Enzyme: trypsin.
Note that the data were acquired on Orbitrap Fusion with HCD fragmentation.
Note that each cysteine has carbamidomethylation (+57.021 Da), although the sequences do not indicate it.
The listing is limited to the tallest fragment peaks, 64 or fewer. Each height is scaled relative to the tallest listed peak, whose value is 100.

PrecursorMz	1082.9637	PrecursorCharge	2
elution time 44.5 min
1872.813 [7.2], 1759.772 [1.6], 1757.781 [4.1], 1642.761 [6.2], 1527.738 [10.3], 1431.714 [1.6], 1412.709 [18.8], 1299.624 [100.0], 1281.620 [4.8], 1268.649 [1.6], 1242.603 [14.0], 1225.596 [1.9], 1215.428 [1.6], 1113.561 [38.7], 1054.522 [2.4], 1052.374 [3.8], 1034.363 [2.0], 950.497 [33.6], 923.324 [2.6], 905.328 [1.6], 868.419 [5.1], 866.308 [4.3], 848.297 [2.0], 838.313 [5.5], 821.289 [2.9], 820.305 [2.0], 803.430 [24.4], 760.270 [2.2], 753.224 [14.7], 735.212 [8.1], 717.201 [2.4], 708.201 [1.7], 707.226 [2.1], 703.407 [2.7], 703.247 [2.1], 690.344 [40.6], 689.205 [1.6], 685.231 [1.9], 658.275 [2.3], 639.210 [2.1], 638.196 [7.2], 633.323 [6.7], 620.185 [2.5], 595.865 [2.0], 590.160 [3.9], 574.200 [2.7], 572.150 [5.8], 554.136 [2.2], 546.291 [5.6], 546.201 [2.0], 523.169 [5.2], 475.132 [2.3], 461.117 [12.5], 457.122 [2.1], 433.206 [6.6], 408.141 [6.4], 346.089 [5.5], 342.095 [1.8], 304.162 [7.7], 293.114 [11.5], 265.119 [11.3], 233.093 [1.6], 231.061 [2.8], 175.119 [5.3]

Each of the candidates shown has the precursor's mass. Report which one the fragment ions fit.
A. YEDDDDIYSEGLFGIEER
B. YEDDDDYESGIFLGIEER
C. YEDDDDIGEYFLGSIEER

The answer is C. Per candidate, the matched b and y ions number 16 for A, 14 for B and 25 for C.

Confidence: very strong, 99%
Labelled peaks:
* 175.119 = y1
* 304.162 = y2
* 433.206 = y3
* 546.291 = y4
* 633.323 = y5
* 690.344 = y6
* 803.430 = y7
* 950.497 = y8
* 1113.561 = y9
* 1242.603 = y10
* 1299.624 = y11
* 1412.709 = y12
* 1527.738 = y13
* 1642.761 = y14
* 1757.781 = y15
* 1872.813 = y16
* 293.114 = b2
* 408.141 = b3
* 523.169 = b4
* 638.196 = b5
* 753.224 = b6
* 866.308 = b7
* 923.324 = b8
* 1052.374 = b9
* 1215.428 = b10
* 1281.620 = y11-H2O
* 620.185 = b5-H2O
* 735.212 = b6-H2O
* 848.297 = b7-H2O
* 1034.363 = b9-H2O
* 265.119 = a2
* 838.313 = a7
* 231.061 = internal DD
* 346.089 = internal DDD
* 461.117 = internal DDDD
* 475.132 = internal EDDD